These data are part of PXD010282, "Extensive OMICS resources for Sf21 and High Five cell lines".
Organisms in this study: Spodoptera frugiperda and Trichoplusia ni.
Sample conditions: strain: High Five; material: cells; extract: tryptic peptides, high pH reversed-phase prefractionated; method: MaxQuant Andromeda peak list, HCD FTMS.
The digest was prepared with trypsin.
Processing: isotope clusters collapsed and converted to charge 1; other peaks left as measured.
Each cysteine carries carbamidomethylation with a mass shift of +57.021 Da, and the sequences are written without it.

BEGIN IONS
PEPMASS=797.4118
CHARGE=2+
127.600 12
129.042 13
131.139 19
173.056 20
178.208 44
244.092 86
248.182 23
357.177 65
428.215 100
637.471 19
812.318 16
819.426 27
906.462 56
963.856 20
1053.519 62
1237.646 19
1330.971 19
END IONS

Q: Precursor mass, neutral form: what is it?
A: (m/z − 1.00728) × 2 = 1592.809 Da.

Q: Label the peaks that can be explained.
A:
173.06: b(1)
244.09: b(2)
357.18: b(3)
428.22: b(4)
819.43: y(7)
906.46: y(8)
1053.52: y(9)
1237.65: y(11)

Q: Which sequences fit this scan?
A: [+43.0058]-EALALFSPAEDIFK, probable

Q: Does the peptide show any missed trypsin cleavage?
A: Zero missed sites.

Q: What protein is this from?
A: Elongator complex protein 1 (LOC113503364, A0A7E5WLQ1, Trichoplusia ni), residues 930 to 943.

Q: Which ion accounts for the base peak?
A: m/z 428.215 is b(4): the first 4 residues (EALA), charge 1+.